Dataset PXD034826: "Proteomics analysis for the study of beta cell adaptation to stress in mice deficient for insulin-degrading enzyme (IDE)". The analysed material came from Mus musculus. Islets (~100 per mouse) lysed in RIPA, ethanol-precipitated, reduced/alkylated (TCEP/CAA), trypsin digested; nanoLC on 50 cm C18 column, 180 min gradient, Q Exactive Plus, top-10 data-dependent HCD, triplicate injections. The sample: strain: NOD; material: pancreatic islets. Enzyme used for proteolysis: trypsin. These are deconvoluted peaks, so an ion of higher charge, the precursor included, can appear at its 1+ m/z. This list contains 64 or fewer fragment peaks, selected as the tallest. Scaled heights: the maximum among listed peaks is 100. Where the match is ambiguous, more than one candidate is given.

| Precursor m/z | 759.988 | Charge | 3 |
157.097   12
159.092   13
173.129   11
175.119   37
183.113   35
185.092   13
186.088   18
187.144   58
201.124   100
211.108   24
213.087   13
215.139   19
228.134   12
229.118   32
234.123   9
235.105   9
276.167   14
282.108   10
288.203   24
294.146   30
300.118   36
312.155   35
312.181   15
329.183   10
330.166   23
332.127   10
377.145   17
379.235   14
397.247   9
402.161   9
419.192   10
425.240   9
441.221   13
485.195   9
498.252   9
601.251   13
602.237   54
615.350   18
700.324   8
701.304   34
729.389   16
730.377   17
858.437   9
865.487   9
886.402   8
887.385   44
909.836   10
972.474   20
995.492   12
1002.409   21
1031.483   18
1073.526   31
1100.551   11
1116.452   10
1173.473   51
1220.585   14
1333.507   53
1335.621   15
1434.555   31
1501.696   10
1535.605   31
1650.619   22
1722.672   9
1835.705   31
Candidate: not identified